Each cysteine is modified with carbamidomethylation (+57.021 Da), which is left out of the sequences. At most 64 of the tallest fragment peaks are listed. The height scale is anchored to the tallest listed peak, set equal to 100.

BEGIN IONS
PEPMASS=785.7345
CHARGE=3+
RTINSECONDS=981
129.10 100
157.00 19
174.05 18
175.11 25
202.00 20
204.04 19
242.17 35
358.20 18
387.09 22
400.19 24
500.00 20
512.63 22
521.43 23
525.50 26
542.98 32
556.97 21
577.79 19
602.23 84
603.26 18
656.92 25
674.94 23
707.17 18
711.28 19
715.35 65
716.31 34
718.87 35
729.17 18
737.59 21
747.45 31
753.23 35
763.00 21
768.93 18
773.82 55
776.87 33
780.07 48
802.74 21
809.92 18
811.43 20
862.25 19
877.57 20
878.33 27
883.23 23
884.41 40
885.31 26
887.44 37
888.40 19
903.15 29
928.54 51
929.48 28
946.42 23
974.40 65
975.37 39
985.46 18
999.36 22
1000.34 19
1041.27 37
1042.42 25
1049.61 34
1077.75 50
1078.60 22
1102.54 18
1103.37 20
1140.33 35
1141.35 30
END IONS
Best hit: NSGGAITHSSEVLQSTAISDRPK (99%)
Monoisotopic mass: 2354.1826 Da; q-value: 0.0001; Observed mass: 2354.182 Da; Order not shown by the fragments: N1-S2, G3-A5, S9-E11, T16-A17, S19-D20, R21-K23
Peaks accounted for: y3 = 400.19, y5 = 602.23, y6 = 715.35, y6++ = 358.20, y8 = 887.44, y9 = 974.40, y10 = 1102.54, y15++ = 809.92, y16++ = 878.33, y17++ = 928.54, y18++ = 985.46, y21++ = 1077.75, y21+++ = 718.87, b2 = 202.00, b5 = 387.09, b11 = 1041.27, b11++ = 521.43, b12 = 1140.33, b18++ = 877.57, y1-H2O = 129.10, a2 = 174.05, b11-NH3++ or b11-H2O++ = 512.63, y5 isotope = 603.26, y6 isotope = 716.31, y8 isotope = 888.40, y9 isotope = 975.37, b11 isotope = 1042.42, b12 isotope = 1141.35

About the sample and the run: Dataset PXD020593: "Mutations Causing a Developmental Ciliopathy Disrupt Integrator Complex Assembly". Species in the dataset: Drosophila melanogaster and Homo sapiens. Nuclear extracts, anti-FLAG agarose immunoprecipitation, S-Trap digestion with trypsin; nanoLC-MS/MS on C18 PepMap column, Orbitrap Fusion, positive mode top-speed DDA with ion-trap CID MS/MS, label free. Sample conditions: strain: S2. The digest was prepared with trypsin. Spectra from Orbitrap Fusion. Fragment masses are of low resolution, good to about 0.5 m/z.